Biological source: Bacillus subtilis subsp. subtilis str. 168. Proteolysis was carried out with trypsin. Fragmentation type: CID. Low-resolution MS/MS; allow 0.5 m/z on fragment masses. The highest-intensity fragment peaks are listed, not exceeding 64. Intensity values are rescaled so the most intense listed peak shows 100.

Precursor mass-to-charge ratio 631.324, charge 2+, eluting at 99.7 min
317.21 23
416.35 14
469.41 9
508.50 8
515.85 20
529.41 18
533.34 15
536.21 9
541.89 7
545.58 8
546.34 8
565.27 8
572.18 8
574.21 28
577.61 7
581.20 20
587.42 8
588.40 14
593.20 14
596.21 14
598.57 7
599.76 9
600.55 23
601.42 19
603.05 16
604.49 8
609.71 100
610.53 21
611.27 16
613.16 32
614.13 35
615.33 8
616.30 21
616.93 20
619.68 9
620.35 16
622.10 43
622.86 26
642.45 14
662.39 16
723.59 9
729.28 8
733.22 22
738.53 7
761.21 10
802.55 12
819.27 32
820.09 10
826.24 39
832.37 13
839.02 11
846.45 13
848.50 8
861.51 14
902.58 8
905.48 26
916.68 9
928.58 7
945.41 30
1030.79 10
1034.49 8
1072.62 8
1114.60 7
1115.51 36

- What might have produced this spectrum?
  (+43.01)-GMNNC(+57.02)ILVGIK
Est. probability: 0.90

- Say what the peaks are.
  y3 317.21 | y4 416.35 | y9 2+ 515.85 | y5 529.41 | p-H2O 2+ 622.10 | y6 642.45 | b6 733.22 | y7 802.55 | b7 846.45 | b8-NH3 928.58 | b8 945.41 | b10 1115.51